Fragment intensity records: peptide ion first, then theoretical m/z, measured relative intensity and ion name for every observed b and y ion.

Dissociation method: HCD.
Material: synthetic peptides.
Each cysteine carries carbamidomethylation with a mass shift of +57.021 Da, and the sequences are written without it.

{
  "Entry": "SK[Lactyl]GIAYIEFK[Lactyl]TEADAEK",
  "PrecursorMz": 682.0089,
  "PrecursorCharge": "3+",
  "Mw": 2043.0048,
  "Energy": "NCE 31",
  "x": [147.113, 173.092, 267.132, 276.155, 288.155, 345.177, 347.193, 382.177, 458.261, 462.219, 482.235, 529.298, 533.257, 555.769, 662.299, 692.361, 758.364, 763.347, 793.883, 934.488, 963.463, 1081.556, 1110.531, 1239.574, 1511.763],
  "intensity": [31, 8, 1, 18, 18, 27, 15, 8, 16, 17, 16, 11, 31, 8, 38, 16, 2, 100, 6, 18, 29, 11, 29, 15, 2],
  "ann": ["y1+", "b3++", "y5++", "y2+", "b2+", "b3+", "y3+", "y7++", "b4+", "y4+", "y8++", "b5+", "y5+", "y9++", "y6+", "b6+", "y12++", "y7+", "y13++", "b8+", "y8+", "b9+", "y9+", "y10+", "b12+"]
}

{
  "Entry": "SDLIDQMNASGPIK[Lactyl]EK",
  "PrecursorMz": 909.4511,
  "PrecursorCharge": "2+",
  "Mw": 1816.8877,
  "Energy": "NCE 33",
  "x": [147.113, 203.066, 276.155, 316.150, 429.234, 476.271, 544.261, 589.356, 672.320, 686.408, 743.430, 803.360, 830.462, 901.499, 988.440, 1015.542, 1146.582, 1274.641, 1389.668, 1502.752],
  "intensity": [13, 19, 15, 100, 16, 60, 6, 3, 5, 38, 62, 7, 66, 40, 5, 65, 53, 16, 60, 9],
  "ann": ["y1+", "b2+", "y2+", "b3+", "b4+", "y3+", "b5+", "y4+", "b6+", "y5+", "y6+", "b7+", "y7+", "y8+", "b9+", "y9+", "y10+", "y11+", "y12+", "y13+"]
}

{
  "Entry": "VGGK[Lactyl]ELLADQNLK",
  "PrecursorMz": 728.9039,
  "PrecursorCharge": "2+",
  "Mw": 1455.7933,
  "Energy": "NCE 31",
  "x": [147.113, 157.097, 214.119, 260.197, 374.240, 414.235, 502.298, 522.290, 543.277, 617.325, 622.348, 650.859, 656.361, 688.362, 769.445, 801.446, 840.483, 914.531, 1043.573, 1083.568, 1197.611, 1243.689, 1300.711, 1357.732],
  "intensity": [38, 72, 8, 14, 21, 41, 24, 1, 15, 36, 14, 1, 17, 100, 14, 90, 4, 83, 48, 5, 1, 2, 4, 13],
  "ann": ["y1+", "b2+", "b3+", "y2+", "y3+", "b4+", "y4+", "y9++", "b5+", "y5+", "y10++", "y11++", "b6+", "y6+", "b7+", "y7+", "b8+", "y8+", "y9+", "b10+", "b11+", "y10+", "y11+", "y12+"]
}

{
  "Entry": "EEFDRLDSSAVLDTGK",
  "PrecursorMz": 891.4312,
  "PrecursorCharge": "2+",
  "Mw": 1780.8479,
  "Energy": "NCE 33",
  "x": [147.113, 204.134, 259.092, 305.182, 420.209, 533.293, 540.236, 575.754, 625.288, 631.341, 632.361, 677.289, 688.854, 703.398, 762.389, 789.868, 790.373, 790.430, 826.910, 877.463, 905.400, 992.490, 1079.464, 1105.573, 1150.501, 1249.570, 1362.654, 1477.681, 1578.728, 1635.750],
  "intensity": [28, 58, 7, 100, 55, 41, 4, 6, 1, 18, 11, 7, 1, 4, 9, 1, 3, 3, 7, 11, 34, 4, 9, 5, 51, 58, 28, 68, 9, 7],
  "ann": ["y1+", "y2+", "b2+", "y3+", "y4+", "y5+", "b9++", "b10++", "b11++", "y12++", "y6+", "b5+", "y13++", "y7+", "y14++", "b14++", "b6+", "y8+", "y15++", "y9+", "b7+", "y10+", "b9+", "y11+", "b10+", "b11+", "b12+", "b13+", "b14+", "b15+"]
}

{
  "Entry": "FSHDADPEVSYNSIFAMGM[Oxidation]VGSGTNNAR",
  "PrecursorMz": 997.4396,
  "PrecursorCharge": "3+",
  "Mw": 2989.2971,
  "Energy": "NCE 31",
  "x": [175.119, 246.156, 316.659, 360.175, 372.167, 385.659, 474.242, 487.194, 499.714, 511.738, 543.230, 558.231, 575.290, 605.769, 624.762, 632.311, 641.287, 673.258, 681.784, 714.822, 719.343, 725.299, 770.310, 771.364, 776.365, 781.842, 855.376, 875.433, 890.894, 899.353, 953.433, 996.949, 1022.468, 1079.490, 1085.453, 1210.530, 1248.517, 1281.567, 1362.560, 1428.636, 1449.592, 1541.720, 1562.676, 1628.752],
  "intensity": [20, 10, 1, 8, 7, 1, 13, 7, 8, 2, 8, 9, 6, 2, 3, 30, 1, 52, 1, 2, 22, 26, 3, 2, 100, 1, 5, 28, 3, 14, 2, 3, 12, 45, 8, 26, 5, 24, 2, 18, 2, 3, 4, 2],
  "ann": ["y1+", "y2+", "y6++", "y7++", "b3+", "b7++", "y4+", "b4+", "b9++", "y10++", "b10++", "b5+", "y5+", "y12++", "b11++", "y6+", "y13++", "b6+", "b12++", "y14++", "y7+", "b13++", "b7+", "y15++", "y8+", "b14++", "b15++", "y9+", "b16++", "b8+", "y18++", "y19++", "y10+", "y11+", "b10+", "y12+", "b11+", "y13+", "b12+", "y14+", "b13+", "y15+", "b14+", "y16+"]
}

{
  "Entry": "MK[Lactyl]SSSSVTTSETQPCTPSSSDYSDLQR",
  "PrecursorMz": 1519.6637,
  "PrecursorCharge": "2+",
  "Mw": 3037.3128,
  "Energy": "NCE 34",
  "x": [175.119, 332.164, 416.262, 419.196, 618.321, 781.384, 1254.560, 1355.607],
  "intensity": [30, 48, 76, 25, 16, 50, 100, 27],
  "ann": ["y1+", "b2+", "y3+", "b3+", "y5+", "y6+", "y11+", "y12+"]
}

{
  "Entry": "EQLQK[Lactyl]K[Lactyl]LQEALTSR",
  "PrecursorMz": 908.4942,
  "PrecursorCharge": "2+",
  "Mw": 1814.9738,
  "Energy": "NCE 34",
  "x": [175.119, 258.108, 363.199, 371.193, 476.283, 547.320, 676.362, 804.421, 899.483, 917.505, 1117.621, 1317.737, 1445.796],
  "intensity": [100, 33, 26, 13, 11, 19, 29, 44, 20, 65, 81, 38, 18],
  "ann": ["y1+", "b2+", "y3+", "b3+", "y4+", "y5+", "y6+", "y7+", "b6+", "y8+", "y9+", "y10+", "y11+"]
}